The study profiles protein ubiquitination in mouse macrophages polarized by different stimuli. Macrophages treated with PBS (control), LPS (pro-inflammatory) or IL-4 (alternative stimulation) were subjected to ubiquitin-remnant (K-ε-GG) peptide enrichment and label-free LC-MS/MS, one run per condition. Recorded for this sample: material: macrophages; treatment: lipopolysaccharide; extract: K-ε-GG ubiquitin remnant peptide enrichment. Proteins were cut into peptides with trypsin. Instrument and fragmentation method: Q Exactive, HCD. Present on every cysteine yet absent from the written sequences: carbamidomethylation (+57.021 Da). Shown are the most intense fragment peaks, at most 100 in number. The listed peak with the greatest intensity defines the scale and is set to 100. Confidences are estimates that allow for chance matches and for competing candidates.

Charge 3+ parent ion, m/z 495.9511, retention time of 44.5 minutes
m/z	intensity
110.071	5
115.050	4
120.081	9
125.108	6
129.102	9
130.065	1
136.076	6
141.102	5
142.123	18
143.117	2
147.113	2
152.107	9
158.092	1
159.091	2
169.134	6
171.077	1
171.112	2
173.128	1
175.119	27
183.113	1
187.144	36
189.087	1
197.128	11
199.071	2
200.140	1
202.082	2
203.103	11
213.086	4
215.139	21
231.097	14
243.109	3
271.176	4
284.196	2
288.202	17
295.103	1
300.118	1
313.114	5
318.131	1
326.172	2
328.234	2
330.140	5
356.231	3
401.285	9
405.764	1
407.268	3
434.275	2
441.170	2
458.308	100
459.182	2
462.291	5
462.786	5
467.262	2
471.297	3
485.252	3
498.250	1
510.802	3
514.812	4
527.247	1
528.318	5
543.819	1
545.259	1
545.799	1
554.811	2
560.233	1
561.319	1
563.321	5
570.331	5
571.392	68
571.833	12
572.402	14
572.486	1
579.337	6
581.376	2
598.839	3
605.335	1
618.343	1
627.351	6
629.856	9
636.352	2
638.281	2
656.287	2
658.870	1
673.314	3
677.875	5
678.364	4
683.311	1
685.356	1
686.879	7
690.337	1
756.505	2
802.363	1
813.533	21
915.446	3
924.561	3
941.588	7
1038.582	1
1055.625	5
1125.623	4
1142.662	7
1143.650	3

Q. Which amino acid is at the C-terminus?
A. Arginine, i.e. R.

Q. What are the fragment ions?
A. y1 = 175.119, y2 = 288.202, y3 = 401.285, y4 = 458.308, y5 = 571.392, y6 = 813.533, y6 2+ = 407.268, y7 = 941.588, y7 2+ = 471.297, y8 = 1055.625, y8 2+ = 528.318, y9 = 1142.662, y9 2+ = 571.833, y10 2+ = 636.352, y11 2+ = 686.879, b2 = 215.139, b5 = 545.259, b6 = 673.314, b7 = 915.446, y1-NH3 = 158.092, y2-NH3 = 271.176, y7-NH3 = 924.561, y7-NH3 2+ = 462.786, y9-NH3 2+ = 563.321, y10-H2O 2+ = 627.351, y11-H2O 2+ = 677.875, y11-NH3 2+ = 678.364, b2-H2O = 197.128, b3-H2O = 326.172, b5-H2O = 527.247, b6-NH3 = 656.287, a2 = 187.144, int. LG-CO = 143.117, int. LG = 171.112, int. SN = 202.082, int. TE-CO = 203.103, int. TE-H2O = 213.086, int. TE = 231.097, int. NQ = 243.109, int. LGL = 284.196, int. TES-H2O = 300.118, int. TES = 318.131, int. K(+114.04)L-CO = 328.234, int. SNQ = 330.140, int. K(+114.04)L = 356.231, int. ESNQ = 459.182

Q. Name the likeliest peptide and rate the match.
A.
#1 LTESNQK(+114.04)LGLLR 99%